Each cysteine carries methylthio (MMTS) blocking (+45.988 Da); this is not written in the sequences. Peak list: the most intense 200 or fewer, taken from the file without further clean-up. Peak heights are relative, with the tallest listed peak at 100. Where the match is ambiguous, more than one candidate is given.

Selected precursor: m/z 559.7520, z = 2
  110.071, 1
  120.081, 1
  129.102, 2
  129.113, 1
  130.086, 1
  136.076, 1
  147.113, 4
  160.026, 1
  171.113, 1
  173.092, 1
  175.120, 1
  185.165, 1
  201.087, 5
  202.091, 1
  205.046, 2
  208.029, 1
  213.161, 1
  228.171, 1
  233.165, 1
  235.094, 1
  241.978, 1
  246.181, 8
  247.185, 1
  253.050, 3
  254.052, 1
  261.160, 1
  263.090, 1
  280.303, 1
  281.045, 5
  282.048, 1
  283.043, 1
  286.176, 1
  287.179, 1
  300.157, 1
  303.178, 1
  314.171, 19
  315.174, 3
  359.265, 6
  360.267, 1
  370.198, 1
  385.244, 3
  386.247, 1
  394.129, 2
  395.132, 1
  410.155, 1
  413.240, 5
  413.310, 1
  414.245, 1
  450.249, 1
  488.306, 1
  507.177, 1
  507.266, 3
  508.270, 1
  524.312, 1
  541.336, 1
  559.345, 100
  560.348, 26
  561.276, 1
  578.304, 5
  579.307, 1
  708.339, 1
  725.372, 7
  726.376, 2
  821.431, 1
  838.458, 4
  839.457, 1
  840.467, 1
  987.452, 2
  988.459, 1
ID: MCLFAGFQR
P(correct): 0.99
Formula: C49H75N13O11S3
Matched intensity: 18%
Cleavages seen: 8 of 8
Protein: Heterogeneous nuclear ribonucleoprotein U (Hnrnpu, Q6IMY8)
Protein's organism: Rattus norvegicus
Ions assigned: y1 (175.12); y2 (303.18); y3 (450.25); y4 (507.27); y5 (578.30); y6 (725.37); y7 (838.46); y8 (987.45); b2 (281.05); b3 (394.13); y7-NH3 (821.43); a2 (253.05); internal CLF (410.16); immonium F (120.08); immonium R (129.11); a2 isotope (254.05); b2 isotope (282.05); b3 isotope (395.13); y4 isotope (508.27); y5 isotope (579.31); y6 isotope (726.38); y7 isotope (839.46); y7 2nd isotope (840.47); y8 isotope (988.46)

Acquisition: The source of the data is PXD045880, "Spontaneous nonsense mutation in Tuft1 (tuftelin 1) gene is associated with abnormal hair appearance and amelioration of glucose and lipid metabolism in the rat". The sample was prepared from Rattus norvegicus. Conditions of this sample: strain: BXH6 recombinant inbred; material: liver; genotype: wild type. Proteins were proteolysed with trypsin. Spectra were recorded on Orbitrap Exploris 480 using HCD fragmentation.